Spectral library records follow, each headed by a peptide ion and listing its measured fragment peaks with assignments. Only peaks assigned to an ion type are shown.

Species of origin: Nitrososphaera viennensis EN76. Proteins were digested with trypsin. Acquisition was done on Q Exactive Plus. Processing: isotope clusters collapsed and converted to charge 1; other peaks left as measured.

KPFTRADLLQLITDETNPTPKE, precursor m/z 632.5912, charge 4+
217.081 <7.0> <internal TD>
226.154 <41.8> <b2>
245.076 <5.4> <internal DE>
276.153 <4.3> <y2>
334.175 <16.1> <y6-H2O²⁺>
373.208 <72.0> <y3>
457.252 <100.0> <b4-NH3>
474.258 <4.8> <y4>
521.801 <3.2> <b9²⁺>
553.297 <8.7> <y5-H2O>
571.308 <40.7> <y5>
684.377 <14.1> <b6-NH3>
685.363 <17.0> <y6>
698.920 <16.3> <b12²⁺>
786.397 <6.0> <y7>
1030.464 <4.0> <y9>
1042.605 <5.8> <b9>
1131.520 <23.5> <y10>
1170.663 <83.8> <b10>
1283.748 <66.8> <b11>
1612.896 <8.2> <b14>
Est. probability: 0.99